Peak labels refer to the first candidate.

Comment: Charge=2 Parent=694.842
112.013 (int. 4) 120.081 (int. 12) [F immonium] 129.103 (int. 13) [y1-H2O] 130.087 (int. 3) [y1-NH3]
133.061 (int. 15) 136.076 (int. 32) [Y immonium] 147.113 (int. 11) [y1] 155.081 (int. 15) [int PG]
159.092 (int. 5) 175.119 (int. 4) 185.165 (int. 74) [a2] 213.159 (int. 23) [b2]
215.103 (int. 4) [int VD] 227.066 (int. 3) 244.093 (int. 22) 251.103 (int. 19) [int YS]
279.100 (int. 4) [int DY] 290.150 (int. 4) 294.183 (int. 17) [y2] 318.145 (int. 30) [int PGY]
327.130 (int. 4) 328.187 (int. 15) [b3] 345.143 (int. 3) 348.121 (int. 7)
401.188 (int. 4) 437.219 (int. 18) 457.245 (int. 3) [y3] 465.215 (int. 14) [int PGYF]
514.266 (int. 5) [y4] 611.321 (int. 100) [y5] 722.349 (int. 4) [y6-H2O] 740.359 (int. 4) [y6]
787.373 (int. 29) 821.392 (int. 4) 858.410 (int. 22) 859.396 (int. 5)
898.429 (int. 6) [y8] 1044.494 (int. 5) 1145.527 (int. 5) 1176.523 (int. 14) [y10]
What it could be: {"IVDYSAEPGYFK": "firm, 99%"}
Elemental formula: C66H93N13O20 | Intensity explained: 72% | Backbone bonds with an ion: 9 of 11 | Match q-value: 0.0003 | From protein: SPFH domain-containing protein (TPE_0013, S6A2A9) | Neutral mass: 1387.669 Da
Further peaks fit a co-eluting peptide: DQTWAGYYTQR (2+), giving y1 175.12, b2 244.09, b3 345.14, y6 787.37, y7 858.41, y8 1044.49

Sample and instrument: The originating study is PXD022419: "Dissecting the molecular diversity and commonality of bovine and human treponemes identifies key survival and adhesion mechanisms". Conditions of this sample: organism: Treponema pedis; material: cell pellet. Enzyme: trypsin. Acquisition was done on Q Exactive.